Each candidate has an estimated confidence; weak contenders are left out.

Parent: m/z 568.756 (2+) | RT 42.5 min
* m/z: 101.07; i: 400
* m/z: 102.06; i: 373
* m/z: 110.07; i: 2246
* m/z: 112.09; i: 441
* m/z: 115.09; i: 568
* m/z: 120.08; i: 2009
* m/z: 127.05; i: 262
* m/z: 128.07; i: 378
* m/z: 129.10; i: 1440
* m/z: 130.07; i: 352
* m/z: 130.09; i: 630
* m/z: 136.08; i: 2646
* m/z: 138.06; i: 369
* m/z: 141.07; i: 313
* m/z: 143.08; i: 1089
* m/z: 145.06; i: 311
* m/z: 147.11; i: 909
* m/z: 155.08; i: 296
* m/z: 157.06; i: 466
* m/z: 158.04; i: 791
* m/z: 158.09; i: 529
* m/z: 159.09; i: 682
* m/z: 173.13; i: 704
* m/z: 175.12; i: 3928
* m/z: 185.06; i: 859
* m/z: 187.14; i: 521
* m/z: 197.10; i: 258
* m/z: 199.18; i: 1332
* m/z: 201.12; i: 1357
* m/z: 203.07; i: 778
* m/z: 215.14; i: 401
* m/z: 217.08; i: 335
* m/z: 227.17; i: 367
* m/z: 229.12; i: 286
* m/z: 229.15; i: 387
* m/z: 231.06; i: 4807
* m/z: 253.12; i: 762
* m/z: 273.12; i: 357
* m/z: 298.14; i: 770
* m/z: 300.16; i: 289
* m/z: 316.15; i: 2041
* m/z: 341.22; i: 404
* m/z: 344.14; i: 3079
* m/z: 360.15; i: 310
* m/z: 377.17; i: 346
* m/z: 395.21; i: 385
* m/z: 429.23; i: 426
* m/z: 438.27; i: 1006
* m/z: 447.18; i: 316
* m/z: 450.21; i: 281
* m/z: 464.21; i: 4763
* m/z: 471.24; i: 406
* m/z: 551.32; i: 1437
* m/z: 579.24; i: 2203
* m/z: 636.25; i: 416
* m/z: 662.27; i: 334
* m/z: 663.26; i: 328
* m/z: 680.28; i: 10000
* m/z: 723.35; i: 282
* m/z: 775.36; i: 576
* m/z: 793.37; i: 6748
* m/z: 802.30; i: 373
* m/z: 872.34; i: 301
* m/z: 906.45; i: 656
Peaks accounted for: 175.12 y_1, 464.21 y_4, 579.24 y_5, 680.28 y_6, 793.37 y_7, 906.45 y_8, 231.06 b_2, 344.14 b_3, 158.09 y_1-NH3, 273.12 y_2-NH3, 360.15 y_3-NH3, 447.18 y_4-NH3, 662.27 y_6-H2O, 663.26 y_6-NH3, 775.36 y_7-H2O, 203.07 a_2, 316.15 a_3, 187.14 IT-CO internal, 199.18 II-CO internal, 201.12 DI-CO internal, 215.14 IT internal, 217.08 TD internal, 227.17 II internal, 229.12 DI internal, 112.09 imm(R-NH3)
Rank 1: N(deam)DIITDSSDR (0.98)
Chemical formula: C44H73N13O22
Theoretical neutral mass: 1135.4993 Da
Source protein: RE22315p (anon-21Ca, Q8SXU0)
Measured neutral mass: 1135.497 Da

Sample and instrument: Origin (species): Drosophila melanogaster. Proteins were digested with trypsin. The spectra come from Q Exactive, and fragmentation was by HCD.